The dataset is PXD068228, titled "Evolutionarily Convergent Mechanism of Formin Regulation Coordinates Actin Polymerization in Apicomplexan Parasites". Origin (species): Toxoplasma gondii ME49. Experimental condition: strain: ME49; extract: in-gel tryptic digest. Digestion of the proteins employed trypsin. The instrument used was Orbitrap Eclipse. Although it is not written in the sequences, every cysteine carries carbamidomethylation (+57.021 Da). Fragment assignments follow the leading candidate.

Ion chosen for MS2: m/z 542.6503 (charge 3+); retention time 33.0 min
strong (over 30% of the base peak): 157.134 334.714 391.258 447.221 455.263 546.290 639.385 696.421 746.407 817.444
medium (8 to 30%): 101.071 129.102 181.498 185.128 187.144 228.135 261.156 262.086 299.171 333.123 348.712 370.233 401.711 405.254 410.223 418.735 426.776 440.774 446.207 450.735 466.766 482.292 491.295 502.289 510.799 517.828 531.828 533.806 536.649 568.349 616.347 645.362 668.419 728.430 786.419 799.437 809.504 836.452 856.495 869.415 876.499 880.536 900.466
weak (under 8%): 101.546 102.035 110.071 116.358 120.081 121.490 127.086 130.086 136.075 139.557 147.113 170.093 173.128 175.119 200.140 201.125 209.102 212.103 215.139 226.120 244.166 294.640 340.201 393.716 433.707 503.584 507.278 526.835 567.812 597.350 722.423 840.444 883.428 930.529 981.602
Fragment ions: 129.10 is y1-H2O; 130.09 is y1-NH3; 147.11 is y1; 261.16 is y2; 340.20 is b6-NH3(2+); 348.71 is b6(2+); 405.25 is b7(2+); 440.77 is b8(2+); 447.22 is y4; 482.29 is b9-H2O(2+); 491.30 is b9(2+); 531.83 is b10-H2O(2+); 536.65 is precursor-H2O(3+); 546.29 is y5; 597.35 is b5; 645.36 is y6; 668.42 is a6; 696.42 is b6; 746.41 is y7; 799.44 is y8-H2O; 809.50 is b7; 817.44 is y8; 880.54 is b8; 930.53 is y9
Interpretation: TKRPNVLATVVGENK
Probability correct: 99%
Could also be: none in contention
Modified residues: none; Molecular formula: C70H124N22O22; Monoisotopic mass: 1624.9261 Da; Error: +1.9 ppm; Share of listed intensity explained: 35%; Bonds covered: 9 of 14; Source protein: Serine aminopeptidase S33 domain-containing protein (TGME49_286580, S8F5C0); Protein's organism: Toxoplasma gondii; Neutral mass: 1624.929 Da; Order taken from the database: T1-N5, G12-E13
Probably co-isolated: ALNM(+15.99)AIPGGPK [z=2] - 185.13 is b2; 244.17 is y2; 299.17 is b3; 446.21 is b4; 455.26 is y5; 568.35 is y6; 639.39 is y7; 786.42 is y8; 900.47 is y9